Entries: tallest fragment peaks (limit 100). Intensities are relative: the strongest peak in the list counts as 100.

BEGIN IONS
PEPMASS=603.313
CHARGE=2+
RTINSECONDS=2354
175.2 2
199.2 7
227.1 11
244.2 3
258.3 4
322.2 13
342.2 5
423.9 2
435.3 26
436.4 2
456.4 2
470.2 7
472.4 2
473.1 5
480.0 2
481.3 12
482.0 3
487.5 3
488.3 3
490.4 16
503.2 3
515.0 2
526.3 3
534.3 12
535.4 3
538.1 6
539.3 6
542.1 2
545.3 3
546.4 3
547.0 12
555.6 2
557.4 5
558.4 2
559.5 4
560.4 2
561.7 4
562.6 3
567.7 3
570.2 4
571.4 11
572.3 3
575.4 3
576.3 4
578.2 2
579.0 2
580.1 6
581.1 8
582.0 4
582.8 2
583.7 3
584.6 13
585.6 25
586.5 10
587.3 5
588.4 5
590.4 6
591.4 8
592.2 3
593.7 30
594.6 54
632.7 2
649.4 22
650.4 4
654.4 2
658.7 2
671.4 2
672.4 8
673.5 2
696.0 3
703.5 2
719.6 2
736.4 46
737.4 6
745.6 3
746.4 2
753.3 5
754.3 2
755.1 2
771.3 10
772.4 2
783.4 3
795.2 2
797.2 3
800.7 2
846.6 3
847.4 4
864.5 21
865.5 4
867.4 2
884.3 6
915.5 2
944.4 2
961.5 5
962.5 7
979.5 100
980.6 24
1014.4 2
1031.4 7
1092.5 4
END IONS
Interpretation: ILDQSDVIM[+15.9949]R, probability 99%
PTMs: oxidation on M9 | Molecular formula: C50H88N14O18S | Theoretical neutral mass: 1204.6122 Da | Intensity explained: 62%
Annotated peaks:
m/z 175.2: y1
m/z 322.2: y2
m/z 435.3: y3
m/z 534.3: y4
m/z 649.4: y5
m/z 736.4: y6
m/z 864.5: y7
m/z 979.5: y8
m/z 490.4: y8^2+
m/z 1092.5: y9
m/z 547.0: y9^2+
m/z 227.1: b2
m/z 342.2: b3
m/z 470.2: b4
m/z 557.4: b5
m/z 672.4: b6
m/z 771.3: b7
m/z 847.4: y7-17
m/z 961.5: y8-18
m/z 962.5: y8-17
m/z 481.3: y8-18^2+
m/z 654.4: b6-18
m/z 753.3: b7-18
m/z 199.2: a2
m/z 594.6: prec-18^2+
m/z 436.4: y3 isotope
m/z 535.4: y4 isotope
m/z 558.4: b5 isotope
m/z 650.4: y5 isotope
m/z 673.5: b6 isotope
m/z 737.4: y6 isotope
m/z 754.3: b7-18 isotope
m/z 772.4: b7 isotope
m/z 865.5: y7 isotope
m/z 980.6: y8 isotope

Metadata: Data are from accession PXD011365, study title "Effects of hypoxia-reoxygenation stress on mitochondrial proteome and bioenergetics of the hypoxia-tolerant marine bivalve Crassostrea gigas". Taxonomy: Magallana gigas. Sample conditions: material: gill mitochondria. Digestion enzyme: trypsin. Dissociation method: CID. Fragment m/z values are accurate only to about 0.5.